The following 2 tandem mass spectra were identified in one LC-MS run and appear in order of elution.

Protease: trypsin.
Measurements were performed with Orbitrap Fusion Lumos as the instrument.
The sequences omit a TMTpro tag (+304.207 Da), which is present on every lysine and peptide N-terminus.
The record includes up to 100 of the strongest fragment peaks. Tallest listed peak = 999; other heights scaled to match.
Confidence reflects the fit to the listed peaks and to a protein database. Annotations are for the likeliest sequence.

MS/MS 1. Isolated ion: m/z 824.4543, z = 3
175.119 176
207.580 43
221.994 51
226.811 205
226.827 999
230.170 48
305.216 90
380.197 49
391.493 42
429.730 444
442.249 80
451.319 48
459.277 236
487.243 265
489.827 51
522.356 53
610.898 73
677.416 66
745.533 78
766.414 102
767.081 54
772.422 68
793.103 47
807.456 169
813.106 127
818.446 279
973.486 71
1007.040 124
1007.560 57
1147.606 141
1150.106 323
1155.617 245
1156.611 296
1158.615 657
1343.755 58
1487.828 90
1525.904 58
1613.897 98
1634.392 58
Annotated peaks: y1 (175.119), whole tag (305.216), y6(2+) (380.197), y7(2+) (429.730), y3-NH3 (442.249), y3 (459.277), y8(2+) (487.243), b3(2+) (489.827), b5(2+) (610.898), b8(2+) (807.456), p-H2O(3+) (818.446), y8 (973.486), b12(2+) (1007.040), b8 (1613.897)
Suggested sequence: KQLLEYDDVANDQRR
Probability correct: 0.99
Intensity explained: 35% | Stretches of unproven order: K1-L3, L4-E5, Y6-D7, A10-D12, Q13-R14

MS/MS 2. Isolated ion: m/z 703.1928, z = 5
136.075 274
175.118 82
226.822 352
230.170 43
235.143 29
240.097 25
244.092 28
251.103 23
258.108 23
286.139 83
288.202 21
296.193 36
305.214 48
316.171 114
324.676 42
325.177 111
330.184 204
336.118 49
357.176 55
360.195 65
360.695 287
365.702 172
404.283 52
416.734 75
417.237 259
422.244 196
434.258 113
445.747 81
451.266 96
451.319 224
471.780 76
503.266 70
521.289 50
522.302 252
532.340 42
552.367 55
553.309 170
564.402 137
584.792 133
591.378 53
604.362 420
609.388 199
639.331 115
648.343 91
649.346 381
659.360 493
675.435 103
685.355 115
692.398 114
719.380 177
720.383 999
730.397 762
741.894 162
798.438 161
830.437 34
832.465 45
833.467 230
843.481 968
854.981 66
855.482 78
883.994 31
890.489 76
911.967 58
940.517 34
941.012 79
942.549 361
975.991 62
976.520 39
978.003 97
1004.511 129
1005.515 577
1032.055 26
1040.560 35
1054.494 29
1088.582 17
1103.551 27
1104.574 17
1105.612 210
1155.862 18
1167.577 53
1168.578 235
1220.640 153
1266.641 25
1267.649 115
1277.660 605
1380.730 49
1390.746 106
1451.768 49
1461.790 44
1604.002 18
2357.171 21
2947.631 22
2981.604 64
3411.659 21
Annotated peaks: y3-H2O(2+) (296.193), whole tag (305.214), y1 (451.319), b3 (532.340), y2 (552.367), y3-H2O (591.378), y3 (609.388), b12(2+) (685.355), b13(2+) (741.894), b14(2+) (798.438), b15(2+) (854.981), b15(2+)+i (855.482), b17(2+) (940.517), b9 (1104.574)
Suggested sequence: GLGVSGEAEGHALLLGNQALLNEQQVGTK
Probability correct: 0.90
Intensity explained: 10% | Stretches of unproven order: G1-G3, V4-E9, G10-A12, G16-N17, Q18-V26
Apparently also in the isolation window: ESQAIGDYVLAHAYLR, 3+, precursor 704.05. Ions: y1 (175.118), y2 (288.202), y3 (451.266), b2 (521.289), y4 (522.302), b3 (649.346), y5 (659.360), b4 (720.383), y6 (730.397), b5 (833.467), y7 (843.481), b6 (890.489), y8 (942.549), b7 (1005.515), y9 (1105.612), b8 (1168.578), y10 (1220.640), b9 (1267.649), y11 (1277.660), b10 (1380.730), y12 (1390.746), b11 (1451.768), y13 (1461.790)